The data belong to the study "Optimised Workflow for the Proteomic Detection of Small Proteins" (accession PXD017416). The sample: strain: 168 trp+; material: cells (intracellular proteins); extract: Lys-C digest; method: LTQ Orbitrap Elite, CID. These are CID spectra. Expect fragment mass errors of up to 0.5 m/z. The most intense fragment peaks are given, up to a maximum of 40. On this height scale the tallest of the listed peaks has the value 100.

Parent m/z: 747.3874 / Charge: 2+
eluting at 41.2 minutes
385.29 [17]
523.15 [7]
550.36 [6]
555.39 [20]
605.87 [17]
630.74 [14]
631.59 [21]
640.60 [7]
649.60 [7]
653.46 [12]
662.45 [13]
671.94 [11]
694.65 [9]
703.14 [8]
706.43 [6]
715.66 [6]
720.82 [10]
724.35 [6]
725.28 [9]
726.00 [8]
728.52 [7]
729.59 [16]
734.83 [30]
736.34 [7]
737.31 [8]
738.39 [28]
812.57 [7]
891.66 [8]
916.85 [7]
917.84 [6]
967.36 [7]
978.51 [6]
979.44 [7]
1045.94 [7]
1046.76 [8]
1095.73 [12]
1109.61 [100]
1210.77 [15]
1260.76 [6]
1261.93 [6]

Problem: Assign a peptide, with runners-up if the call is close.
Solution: GILTPAEYVVC[Carbamidomethyl]GSK (0.99)

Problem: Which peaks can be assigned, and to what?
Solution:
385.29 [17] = b4
523.15 [7] = ?
550.36 [6] = y5
555.39 [20] = y10 2+
605.87 [17] = y11 2+
630.74 [14] = ?
631.59 [21] = ?
640.60 [7] = ?
649.60 [7] = y6
653.46 [12] = y12-H2O 2+
662.45 [13] = y12 2+
671.94 [11] = ?
694.65 [9] = ?
703.14 [8] = ?
706.43 [6] = ?
715.66 [6] = ?
720.82 [10] = ?
724.35 [6] = ?
725.28 [9] = ?
726.00 [8] = ?
728.52 [7] = ?
729.59 [16] = ?
734.83 [30] = ?
736.34 [7] = ?
737.31 [8] = ?
738.39 [28] = p-H2O 2+
812.57 [7] = y7
891.66 [8] = ?
916.85 [7] = ?
917.84 [6] = ?
967.36 [7] = ?
978.51 [6] = ?
979.44 [7] = ?
1045.94 [7] = ?
1046.76 [8] = ?
1095.73 [12] = ?
1109.61 [100] = y10
1210.77 [15] = y11
1260.76 [6] = b12
1261.93 [6] = ?

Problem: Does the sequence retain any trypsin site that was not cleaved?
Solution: No.